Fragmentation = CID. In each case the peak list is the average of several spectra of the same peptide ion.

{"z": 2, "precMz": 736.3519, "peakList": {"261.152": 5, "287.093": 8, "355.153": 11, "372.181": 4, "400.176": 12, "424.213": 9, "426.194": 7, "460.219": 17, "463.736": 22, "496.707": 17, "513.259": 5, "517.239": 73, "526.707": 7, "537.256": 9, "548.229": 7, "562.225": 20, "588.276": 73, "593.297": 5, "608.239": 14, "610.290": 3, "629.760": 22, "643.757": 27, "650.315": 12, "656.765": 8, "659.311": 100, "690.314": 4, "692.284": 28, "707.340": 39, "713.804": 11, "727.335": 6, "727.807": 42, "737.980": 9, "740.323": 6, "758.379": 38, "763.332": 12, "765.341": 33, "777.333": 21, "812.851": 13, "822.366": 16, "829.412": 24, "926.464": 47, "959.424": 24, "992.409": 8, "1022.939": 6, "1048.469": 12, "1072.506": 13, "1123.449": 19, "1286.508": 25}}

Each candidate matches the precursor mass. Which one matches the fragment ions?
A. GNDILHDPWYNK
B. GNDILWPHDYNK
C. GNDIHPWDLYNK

Answer: A (GNDILHDPWYNK). Series b and y, matched ions: 14 for A, 9 for B and 8 for C.

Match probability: 0.99
Fragment annotation: y5 = 707.340; b7 = 765.341; y7 = 959.424; internal DPWY = 562.225; y6 = 822.366; y8 = 1072.506; b6 = 650.315; b9 = 1048.469; b4 = 400.176; y3 = 424.213; b3 = 287.093; precursor-H2O 2+ = 727.335; y2 = 261.152; b5 = 513.259; y9 2+ = 593.297; a4 = 372.181; y5-NH3 = 690.314; y4 = 610.290